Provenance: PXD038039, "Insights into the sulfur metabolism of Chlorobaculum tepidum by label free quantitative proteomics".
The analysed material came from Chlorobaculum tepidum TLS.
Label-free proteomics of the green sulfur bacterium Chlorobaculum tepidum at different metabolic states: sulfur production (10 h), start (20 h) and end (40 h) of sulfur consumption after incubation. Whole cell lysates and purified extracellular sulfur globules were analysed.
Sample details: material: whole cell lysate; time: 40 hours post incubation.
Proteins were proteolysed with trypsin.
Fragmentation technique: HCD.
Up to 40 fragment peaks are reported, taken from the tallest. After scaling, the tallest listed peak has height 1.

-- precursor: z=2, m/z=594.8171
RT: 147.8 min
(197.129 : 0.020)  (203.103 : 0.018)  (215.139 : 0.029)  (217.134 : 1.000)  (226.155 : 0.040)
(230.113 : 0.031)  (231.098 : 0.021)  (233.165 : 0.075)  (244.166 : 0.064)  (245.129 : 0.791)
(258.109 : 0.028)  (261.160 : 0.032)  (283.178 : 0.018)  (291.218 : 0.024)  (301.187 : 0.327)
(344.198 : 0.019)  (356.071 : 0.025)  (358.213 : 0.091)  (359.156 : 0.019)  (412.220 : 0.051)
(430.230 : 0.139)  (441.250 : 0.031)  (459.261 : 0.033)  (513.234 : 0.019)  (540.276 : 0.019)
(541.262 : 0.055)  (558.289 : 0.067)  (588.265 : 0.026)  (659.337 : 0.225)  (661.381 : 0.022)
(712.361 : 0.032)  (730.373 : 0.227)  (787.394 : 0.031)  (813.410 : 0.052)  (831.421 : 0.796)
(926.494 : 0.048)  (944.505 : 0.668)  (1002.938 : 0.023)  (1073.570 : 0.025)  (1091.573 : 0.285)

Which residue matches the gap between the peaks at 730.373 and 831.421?
The difference is 101.048, which corresponds to threonine (T), residue mass 101.048.

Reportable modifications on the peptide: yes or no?
None to report.

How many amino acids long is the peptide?
The peptide has 11 residues.

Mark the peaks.
244.17 (y2), 301.19 (y3), 430.23 (y4), 558.29 (y5), 659.34 (y6), 730.37 (y7), 831.42 (y8), 944.51 (y9), 1091.57 (y10), 245.13 (b2), 358.21 (b3), 459.26 (b4), 226.16 (y2-H2O), 283.18 (y3-H2O), 412.22 (y4-H2O), 540.28 (y5-H2O), 541.26 (y5-NH3), 712.36 (y7-H2O), 813.41 (y8-H2O), 926.49 (y9-H2O), 1073.57 (y10-H2O), 441.25 (b4-H2O), 217.13 (a2), 197.13 (int(IT-H2O)), 215.14 (int(IT)), 230.11 (int(TQ)), 233.17 (int(FI-CO)), 258.11 (int(QE)), 261.16 (int(FI)), 359.16 (int(TQE))

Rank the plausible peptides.
#1 PFITATQEGPK | 99%

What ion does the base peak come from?
The peak at m/z 217.134 belongs to a2, i.e. the first 2 residues (PF), charge 1+, minus CO.